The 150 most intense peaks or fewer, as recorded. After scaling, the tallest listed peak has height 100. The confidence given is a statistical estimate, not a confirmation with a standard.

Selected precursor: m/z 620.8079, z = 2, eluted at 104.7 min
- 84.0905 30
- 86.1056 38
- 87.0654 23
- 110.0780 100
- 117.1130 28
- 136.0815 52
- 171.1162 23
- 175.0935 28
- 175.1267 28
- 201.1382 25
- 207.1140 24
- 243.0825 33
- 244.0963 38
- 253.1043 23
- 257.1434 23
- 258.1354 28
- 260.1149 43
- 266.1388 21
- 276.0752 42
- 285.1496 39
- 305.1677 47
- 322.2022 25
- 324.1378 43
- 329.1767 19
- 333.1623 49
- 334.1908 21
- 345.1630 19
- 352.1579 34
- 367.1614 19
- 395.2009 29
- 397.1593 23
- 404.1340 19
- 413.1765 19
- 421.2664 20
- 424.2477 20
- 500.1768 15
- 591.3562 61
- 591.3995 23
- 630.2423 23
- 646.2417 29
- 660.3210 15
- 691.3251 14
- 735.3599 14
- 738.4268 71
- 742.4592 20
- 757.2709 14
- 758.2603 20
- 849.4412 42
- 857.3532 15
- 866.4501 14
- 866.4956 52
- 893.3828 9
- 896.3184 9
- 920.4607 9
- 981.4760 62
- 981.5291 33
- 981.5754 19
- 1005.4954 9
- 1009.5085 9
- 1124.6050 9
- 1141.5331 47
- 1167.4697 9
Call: VC(cam)DQFGLVFR, 99%
Mods: carbamidomethylation on C2
Chemical formula: C56H85N15O15S
Precursor error: -4.7 ppm
Intensity explained: 29%
Bond coverage: 8 of 9
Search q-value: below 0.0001
Measured neutral mass: 1239.601 Da
Residues whose order the peaks leave open: G6-L7
Explained peaks: 738.43 (y6) | 591.36 (y5) | 866.50 (y7) | 333.16 (internal-QFG) | 305.17 (y2-NH3) | 1141.53 (y9) | 260.11 (b2) | 849.44 (y7-NH3) | 981.53 (y8) | 175.13 (y1) | 322.20 (y2) | 421.27 (y3)

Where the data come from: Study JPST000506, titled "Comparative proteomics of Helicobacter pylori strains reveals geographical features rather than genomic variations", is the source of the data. Enzyme used for proteolysis: trypsin.